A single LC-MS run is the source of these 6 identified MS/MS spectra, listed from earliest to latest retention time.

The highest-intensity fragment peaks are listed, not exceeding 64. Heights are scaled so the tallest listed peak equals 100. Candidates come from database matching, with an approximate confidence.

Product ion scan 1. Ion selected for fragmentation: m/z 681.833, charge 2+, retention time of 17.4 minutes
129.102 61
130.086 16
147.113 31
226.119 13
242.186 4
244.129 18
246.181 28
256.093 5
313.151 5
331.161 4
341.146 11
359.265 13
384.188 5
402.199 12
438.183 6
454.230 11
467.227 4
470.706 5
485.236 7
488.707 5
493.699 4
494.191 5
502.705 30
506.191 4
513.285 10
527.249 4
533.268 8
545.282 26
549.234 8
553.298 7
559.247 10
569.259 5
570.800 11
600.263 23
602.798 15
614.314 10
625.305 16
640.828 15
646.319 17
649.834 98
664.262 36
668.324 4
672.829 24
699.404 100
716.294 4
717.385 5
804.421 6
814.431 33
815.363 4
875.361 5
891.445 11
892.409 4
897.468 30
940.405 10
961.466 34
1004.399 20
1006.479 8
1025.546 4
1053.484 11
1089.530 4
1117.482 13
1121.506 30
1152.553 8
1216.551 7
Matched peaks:
147.113: y1 +K
246.181: y2 +V
359.265: y3 +L
699.404: y6 +PNE
814.431: y7 +D
961.466: y8 +M[Oxidation]
545.282: y9++ +K
602.798: y10++ +D
646.319: y11++ +S
402.199: b4
549.234: b5 +M[Oxidation]
664.262: b6 +D
875.361: b8 +PN
438.183: b8++
1004.399: b9 +E
502.705: b9++
1117.482: b10 +L
559.247: b10++
1216.551: b11 +V
129.102: y1-H2O
130.086: y1-NH3
897.468: y8-CH4SO
513.285: y9-CH4SO++
570.800: y10-CH4SO++
614.314: y11-CH4SO++
256.093: b3-H2O
384.188: b4-H2O
485.236: b5-CH4SO
940.405: b9-CH4SO
493.699: b9-H2O++
494.191: b9-NH3++
1053.484: b10-CH4SO
1152.553: b11-CH4SO
600.263: b11-NH3++
649.834: p-CH4SO++
672.829: p-H2O++
244.129: DK internal
313.151: SDK-H2O internal
331.161: SDK internal
341.146: PNE internal
454.230: PNEL internal
506.191: DKM[Oxidation]D internal
553.298: PNELV internal
Proposed peptide: ASDKM[Oxidation]DPNELVK (99%)

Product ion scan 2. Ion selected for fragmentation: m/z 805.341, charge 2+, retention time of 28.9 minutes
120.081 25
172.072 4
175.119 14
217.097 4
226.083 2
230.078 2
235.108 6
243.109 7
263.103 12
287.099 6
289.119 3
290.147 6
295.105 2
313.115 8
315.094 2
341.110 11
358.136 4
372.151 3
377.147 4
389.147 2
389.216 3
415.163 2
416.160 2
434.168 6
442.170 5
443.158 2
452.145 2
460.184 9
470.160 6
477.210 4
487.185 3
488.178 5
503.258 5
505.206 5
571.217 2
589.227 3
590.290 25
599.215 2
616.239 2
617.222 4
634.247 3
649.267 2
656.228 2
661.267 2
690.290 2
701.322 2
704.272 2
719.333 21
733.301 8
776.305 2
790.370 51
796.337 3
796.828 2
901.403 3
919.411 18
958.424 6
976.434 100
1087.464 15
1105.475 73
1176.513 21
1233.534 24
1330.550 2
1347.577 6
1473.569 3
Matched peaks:
175.119: y1 +R
290.147: y2 +D
389.216: y3 +V
503.258: y4 +N
590.290: y5 +S
719.333: y6 +E
790.370: y7 +A
919.411: y8 +E
976.434: y9 +G
1105.475: y10 +E
1176.513: y11 +A
1233.534: y12 +G
1347.577: y13 +N
263.103: b2 +FD
377.147: b3 +N
434.168: b4 +G
505.206: b5 +A
634.247: b6 +E
701.322: y6-H2O
901.403: y8-H2O
958.424: y9-H2O
1087.464: y10-H2O
1330.550: y13-NH3
416.160: b4-H2O
488.178: b5-NH3
616.239: b6-H2O
617.222: b6-NH3
235.108: a2
477.210: a5
796.337: p-H2O++
796.828: p-NH3++
172.072: NG internal
230.078: DN internal
243.109: NGA internal
287.099: DNG internal
358.136: DNGA internal
372.151: NGAE internal
120.081: Imm-F
Proposed peptide: FDNGAEGEAESNVDR (99%)

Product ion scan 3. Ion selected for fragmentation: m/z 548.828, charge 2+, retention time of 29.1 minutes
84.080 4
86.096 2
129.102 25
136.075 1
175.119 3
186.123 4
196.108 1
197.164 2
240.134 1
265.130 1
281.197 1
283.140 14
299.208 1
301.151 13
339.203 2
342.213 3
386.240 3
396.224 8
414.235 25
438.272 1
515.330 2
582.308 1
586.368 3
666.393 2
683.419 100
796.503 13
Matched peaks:
175.119: y1 +R
515.330: y5
586.368: y6 +A
683.419: y7 +P
342.213: y7++
796.503: y8 +I
301.151: b3 +DGK
414.235: b4 +I
666.393: y7-NH3
283.140: b3-H2O
396.224: b4-H2O
386.240: a4
186.123: GK internal
240.134: PAA internal
299.208: GKI internal
339.203: PAAV internal
438.272: PAAVV internal
84.080: Imm-K-NH3
86.096: Imm-L/I
Proposed peptide: DGKIPAAVVAR (99%)

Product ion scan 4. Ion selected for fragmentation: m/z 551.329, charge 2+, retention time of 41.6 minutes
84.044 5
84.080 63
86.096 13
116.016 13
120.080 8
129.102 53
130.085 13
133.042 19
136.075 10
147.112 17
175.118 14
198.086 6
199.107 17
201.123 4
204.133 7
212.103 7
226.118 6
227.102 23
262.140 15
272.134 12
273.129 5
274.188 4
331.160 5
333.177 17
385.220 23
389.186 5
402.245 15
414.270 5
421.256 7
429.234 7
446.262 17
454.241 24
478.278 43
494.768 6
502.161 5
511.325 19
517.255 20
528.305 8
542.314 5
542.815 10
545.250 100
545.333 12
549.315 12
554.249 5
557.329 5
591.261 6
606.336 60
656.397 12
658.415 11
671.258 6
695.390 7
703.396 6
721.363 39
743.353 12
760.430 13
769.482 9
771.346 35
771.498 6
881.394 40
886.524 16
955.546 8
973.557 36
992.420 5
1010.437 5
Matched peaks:
147.112: y1 +K
262.140: y2 +D
333.177: y3 +A
446.262: y4 +I
545.333: y5 +V
658.415: y6 +L
771.498: y7 +L
886.524: y8 +D
973.557: y9 +S
331.160: b3 +KSD
557.329: b5 +LL
656.397: b6 +V
769.482: b7 +I
955.546: b9 +AD
478.278: b9++
129.102: y1-H2O
130.085: y1-NH3
429.234: y4-NH3
528.305: y5-NH3
199.107: b2-NH3
542.815: p-NH3++
84.080: Imm-K-NH3
86.096: Imm-L/I
Proposed peptide: KSDLLVIADK (99%)

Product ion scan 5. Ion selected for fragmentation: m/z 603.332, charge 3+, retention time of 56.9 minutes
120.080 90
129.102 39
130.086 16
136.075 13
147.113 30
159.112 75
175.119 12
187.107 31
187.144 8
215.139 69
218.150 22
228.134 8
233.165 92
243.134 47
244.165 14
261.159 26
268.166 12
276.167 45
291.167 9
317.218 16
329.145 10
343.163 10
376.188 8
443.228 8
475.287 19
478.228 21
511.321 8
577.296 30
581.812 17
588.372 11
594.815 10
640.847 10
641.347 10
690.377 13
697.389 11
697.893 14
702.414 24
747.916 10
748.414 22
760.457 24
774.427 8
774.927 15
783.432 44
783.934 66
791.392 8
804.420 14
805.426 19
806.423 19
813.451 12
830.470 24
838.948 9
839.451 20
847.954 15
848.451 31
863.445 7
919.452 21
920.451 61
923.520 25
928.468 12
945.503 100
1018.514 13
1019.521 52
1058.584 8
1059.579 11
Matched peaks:
147.113: y1 +K
218.150: y2 +A
317.218: y3 +V
159.112: y3++
760.457: y8
923.520: y9 +Y
640.847: y12++ +NDK
697.389: y13++ +L
747.916: y14++ +T
783.432: y15++ +A
847.954: y16++ +E
243.134: b2 +LE
129.102: y1-H2O
130.086: y1-NH3
774.427: y15-H2O++
838.948: y16-H2O++
215.139: a2
343.163: LND internal
136.075: Imm-Y
641.347: y12++ isotope
697.893: y13++ isotope
774.927: y15-H2O++ isotope
783.934: y15++ isotope
848.451: y16++ isotope
Proposed peptide: LEATLNDKYGVSTVVAK (99%)

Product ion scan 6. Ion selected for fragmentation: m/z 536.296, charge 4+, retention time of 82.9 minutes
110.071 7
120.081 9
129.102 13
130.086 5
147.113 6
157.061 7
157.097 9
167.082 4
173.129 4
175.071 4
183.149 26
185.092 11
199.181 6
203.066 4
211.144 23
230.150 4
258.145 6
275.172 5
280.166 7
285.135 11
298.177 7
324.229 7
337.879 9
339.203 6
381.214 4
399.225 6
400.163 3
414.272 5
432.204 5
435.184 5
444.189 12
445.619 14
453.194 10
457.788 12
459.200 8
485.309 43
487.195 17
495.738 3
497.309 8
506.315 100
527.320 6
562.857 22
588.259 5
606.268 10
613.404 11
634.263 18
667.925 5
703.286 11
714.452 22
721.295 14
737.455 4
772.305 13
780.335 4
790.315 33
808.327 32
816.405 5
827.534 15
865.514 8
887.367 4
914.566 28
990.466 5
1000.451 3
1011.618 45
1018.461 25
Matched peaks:
147.113: y1 +K
275.172: y2 +Q
485.309: y4 +PL
613.404: y5 +K
714.452: y6 +T
827.534: y7 +L
414.272: y7++
914.566: y8 +S
457.788: y8++
1011.618: y9 +P
506.315: y9++
337.879: y9+++
562.857: y10++ +I
667.925: y12++ +PI
445.619: y12+++
203.066: b2 +SD
487.195: b4 +FH
634.263: b5 +F
721.295: b6 +S
808.327: b7 +S
453.194: b8++ +P
1018.461: b9 +I
129.102: y1-H2O
130.086: y1-NH3
258.145: y2-NH3
497.309: y9-H2O++
703.286: b6-H2O
790.315: b7-H2O
887.367: b8-H2O
444.189: b8-H2O++
1000.451: b9-H2O
175.071: a2
459.200: a4
606.268: a5
780.335: a7
990.466: a9
157.097: SP-CO internal
167.082: SP-H2O internal
183.149: PI-CO internal
185.092: SP internal
211.144: PI internal
230.150: TK internal
280.166: SPI-H2O internal
285.135: FH internal
298.177: SPI internal
324.229: PII internal
339.203: PLQ internal
399.225: PSLT internal
400.163: DFH internal
432.204: FHF internal
527.320: PSLTK internal
110.071: Imm-H
120.081: Imm-F
Proposed peptide: SDFHFSSPIIPSLTKPLQK (99%)

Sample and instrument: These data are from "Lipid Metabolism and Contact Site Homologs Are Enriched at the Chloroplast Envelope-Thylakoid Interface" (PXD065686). The analysed material came from Lathyrus oleraceus. The study asks how lipids move from the chloroplast envelope to the thylakoid membrane, testing for direct membrane contacts. Pea chloroplast membranes were split into inner envelope and thylakoid fractions and then separated on continuous sucrose gradients. Serial gradient fractions were profiled by proteomics to find proteins enriched in an intermediate-density membrane population. Experimental condition: material: chloroplast membrane fraction; extract: sucrose gradient membrane fraction, in-gel tryptic digest. For digestion, trypsin was used. Instrument | Orbitrap Eclipse.